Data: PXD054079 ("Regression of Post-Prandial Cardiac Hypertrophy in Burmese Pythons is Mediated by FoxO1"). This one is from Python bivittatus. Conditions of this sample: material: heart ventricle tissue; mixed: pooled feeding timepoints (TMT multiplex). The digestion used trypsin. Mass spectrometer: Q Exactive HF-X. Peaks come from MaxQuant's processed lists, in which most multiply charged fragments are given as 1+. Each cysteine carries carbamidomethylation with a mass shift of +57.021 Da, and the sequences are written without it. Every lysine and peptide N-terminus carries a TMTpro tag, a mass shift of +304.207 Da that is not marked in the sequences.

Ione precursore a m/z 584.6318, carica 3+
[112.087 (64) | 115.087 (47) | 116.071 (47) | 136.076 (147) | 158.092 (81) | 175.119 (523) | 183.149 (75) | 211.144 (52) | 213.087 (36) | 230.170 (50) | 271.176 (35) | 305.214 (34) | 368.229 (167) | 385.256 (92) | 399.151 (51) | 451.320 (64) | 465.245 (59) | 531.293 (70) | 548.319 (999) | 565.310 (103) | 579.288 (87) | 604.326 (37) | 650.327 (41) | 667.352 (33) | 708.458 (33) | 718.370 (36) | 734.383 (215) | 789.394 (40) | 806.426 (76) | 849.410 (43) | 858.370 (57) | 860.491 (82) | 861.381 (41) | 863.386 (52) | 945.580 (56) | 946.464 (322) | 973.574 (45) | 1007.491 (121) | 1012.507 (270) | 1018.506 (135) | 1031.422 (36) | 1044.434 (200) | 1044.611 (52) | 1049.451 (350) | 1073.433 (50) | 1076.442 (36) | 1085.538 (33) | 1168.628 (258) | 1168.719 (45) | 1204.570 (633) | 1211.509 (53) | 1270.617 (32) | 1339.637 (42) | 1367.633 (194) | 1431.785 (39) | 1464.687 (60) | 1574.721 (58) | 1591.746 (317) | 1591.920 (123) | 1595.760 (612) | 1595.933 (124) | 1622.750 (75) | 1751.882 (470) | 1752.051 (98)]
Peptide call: CNARPDADYPLR
Match confidence: confident, 99%
Modifications: only the fixed ones
Source protein: Density-regulated protein (DENR, A0A9F2RBD0)
Protein positions: 57-68
Taxon: Python bivittatus
Ions assigned: 175.12 is y1 | 385.26 is y3 | 548.32 is y4 | 734.38 is y6 | 849.41 is y7 | 946.46 is y8 | 465.25 is b1 | 579.29 is b2 | 650.33 is b3 | 806.43 is b4 | 1018.51 is b6 | 1204.57 is b8 | 1367.63 is b9 | 1464.69 is b10 | 789.39 is b11++ | 158.09 is y1-NH3 | 271.18 is y2-NH3 | 368.23 is y3-NH3 | 531.29 is y4-NH3 | 1085.54 is y9-NH3 | 1270.62 is y11-NH3 | 1339.64 is a9 | 1751.88 is precursor | 183.15 is int PL-CO | 211.14 is int PL | 213.09 is int PD | 399.15 is int PDAD | 112.09 is immonium R-NH3 | 136.08 is immonium Y | 305.21 is tag ion